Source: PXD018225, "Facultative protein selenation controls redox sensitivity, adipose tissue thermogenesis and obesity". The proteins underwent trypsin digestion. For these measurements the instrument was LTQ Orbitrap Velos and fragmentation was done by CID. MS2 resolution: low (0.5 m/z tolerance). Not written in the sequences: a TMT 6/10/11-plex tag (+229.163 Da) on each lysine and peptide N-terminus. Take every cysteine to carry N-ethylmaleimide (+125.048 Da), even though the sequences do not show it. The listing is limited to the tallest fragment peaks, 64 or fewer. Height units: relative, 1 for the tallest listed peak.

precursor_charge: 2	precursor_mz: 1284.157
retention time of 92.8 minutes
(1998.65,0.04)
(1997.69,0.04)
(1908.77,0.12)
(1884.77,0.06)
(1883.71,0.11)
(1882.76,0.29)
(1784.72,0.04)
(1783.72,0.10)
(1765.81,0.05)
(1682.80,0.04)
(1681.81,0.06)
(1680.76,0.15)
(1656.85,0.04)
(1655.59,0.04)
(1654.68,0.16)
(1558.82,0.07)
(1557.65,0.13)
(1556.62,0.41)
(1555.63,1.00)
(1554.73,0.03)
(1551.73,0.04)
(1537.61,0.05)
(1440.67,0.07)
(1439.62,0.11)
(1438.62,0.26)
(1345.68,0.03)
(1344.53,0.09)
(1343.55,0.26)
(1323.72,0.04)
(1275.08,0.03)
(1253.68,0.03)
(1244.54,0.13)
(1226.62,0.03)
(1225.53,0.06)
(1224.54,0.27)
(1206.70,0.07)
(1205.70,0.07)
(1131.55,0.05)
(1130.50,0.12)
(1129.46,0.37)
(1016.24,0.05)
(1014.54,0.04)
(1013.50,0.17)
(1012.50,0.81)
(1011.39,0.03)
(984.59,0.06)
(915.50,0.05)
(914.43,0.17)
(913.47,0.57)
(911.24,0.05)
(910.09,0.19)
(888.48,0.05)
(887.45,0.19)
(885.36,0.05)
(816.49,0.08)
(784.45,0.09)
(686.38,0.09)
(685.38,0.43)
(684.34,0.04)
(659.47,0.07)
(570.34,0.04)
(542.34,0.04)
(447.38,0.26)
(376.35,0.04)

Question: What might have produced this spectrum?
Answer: GPSVDVEVPDVDLECPDAK
Estimated probability: 99%
Other candidates: none in contention

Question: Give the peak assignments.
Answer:
  376.35 y(1)
  447.38 y(2)
  659.47 y(4)
  887.45 y(5)
  1129.46 y(7)
  1244.54 y(8)
  1343.55 y(9)
  1555.63 y(11)
  1654.68 y(12)
  1783.72 y(13)
  1882.76 y(14)
  570.34 b(4)
  685.38 b(5)
  784.45 b(6)
  913.47 b(7)
  1012.50 b(8)
  1224.54 b(10)
  1323.72 b(11)
  1438.62 b(12)
  1551.73 b(13)
  1680.76 b(14)
  1908.77 b(15)
  1537.61 y(11)-H2O
  1765.81 y(13)-H2O
  542.34 a(4)
  885.36 a(7)
  984.59 a(8)
  1275.08 precursor-H2O²⁺
  686.38 b(5) M+1
  888.48 y(5) M+1
  914.43 b(7) M+1
  1013.50 b(8) M+1
  1130.50 y(7) M+1
  1225.53 b(10) M+1
  1344.53 y(9) M+1
  1439.62 b(12) M+1
  1556.62 y(11) M+1
  1655.59 y(12) M+1
  1681.81 b(14) M+1
  1784.72 y(13) M+1
  1883.71 y(14) M+1